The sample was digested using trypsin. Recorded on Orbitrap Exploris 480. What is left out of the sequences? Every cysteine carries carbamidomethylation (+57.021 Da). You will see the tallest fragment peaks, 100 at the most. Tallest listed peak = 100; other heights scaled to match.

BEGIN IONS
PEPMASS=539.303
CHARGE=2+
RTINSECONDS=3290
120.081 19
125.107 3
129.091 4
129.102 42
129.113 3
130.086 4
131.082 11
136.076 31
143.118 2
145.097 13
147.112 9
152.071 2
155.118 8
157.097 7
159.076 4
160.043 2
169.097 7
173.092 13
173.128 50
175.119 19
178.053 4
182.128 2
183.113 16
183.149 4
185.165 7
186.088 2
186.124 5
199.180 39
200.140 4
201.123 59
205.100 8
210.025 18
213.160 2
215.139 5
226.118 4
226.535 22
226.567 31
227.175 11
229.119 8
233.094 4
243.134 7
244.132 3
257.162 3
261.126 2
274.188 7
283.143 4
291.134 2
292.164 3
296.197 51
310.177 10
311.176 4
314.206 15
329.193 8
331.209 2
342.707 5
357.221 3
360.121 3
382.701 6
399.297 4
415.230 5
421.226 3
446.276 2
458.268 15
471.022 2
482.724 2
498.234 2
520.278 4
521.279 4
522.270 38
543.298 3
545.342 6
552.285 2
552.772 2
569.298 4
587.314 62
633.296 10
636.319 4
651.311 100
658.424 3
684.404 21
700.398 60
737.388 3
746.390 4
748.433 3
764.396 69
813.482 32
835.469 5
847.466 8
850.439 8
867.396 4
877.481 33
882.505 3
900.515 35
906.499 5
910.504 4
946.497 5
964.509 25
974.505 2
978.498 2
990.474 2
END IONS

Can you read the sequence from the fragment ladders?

With m/z 539.303 and charge 2+, the precursor has a neutral mass of 1076.591 Da.

y series, C-terminal end first, starting from the mass of water plus a proton (19.018):
y1 175.119: +156.101 = R
y2 274.188: +99.069 = V
y3 421.226: +147.038 = M(+15.99)
y4 522.270: +101.044 = T
y5 651.311: +129.041 = E
y6 764.396: +113.085 = L/I
y7 877.481: +113.085 = L/I
y8 964.509: +87.028 = S
Delta (MH+ - last y): 113.09 = L/I

b ladder as read from the N-terminus, with a proton (1.007) as the base:
b2 201.123: +200.116 = a gap, perhaps L/I + S, or T + V
b3 314.206: +113.083 = L/I

The peptide matched here is LSLIETM[Oxidation]VR; its mass is calculated as 1076.590 Da. The mass differences alone cannot distinguish L from I.

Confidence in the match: secure
Matched peaks: [(651.31, "y5+"), (764.40, "y6+"), (587.31, "y5-CH4SO+"), (700.40, "y6-CH4SO+"), (201.12, "b2+"), (296.20, "b3-H2O+"), (173.13, "a2+"), (199.18, "LI-CO internal"), (522.27, "y4+"), (900.52, "y8-CH4SO+"), (877.48, "y7+"), (813.48, "y7-CH4SO+"), (964.51, "y8+"), (175.12, "y1+"), (183.11, "b2-H2O+"), (314.21, "b3+"), (458.27, "y4-CH4SO+"), (227.18, "LI internal"), (633.30, "y5-H2O+"), (274.19, "y2+"), (243.13, "IE internal"), (382.70, "y6++"), (215.14, "IE-CO internal"), (946.50, "y8-H2O+"), (746.39, "y6-H2O+"), (257.16, "y2-NH3+"), (421.23, "y3+"), (129.11, "imm(R)"), (357.22, "y3-CH4SO+")]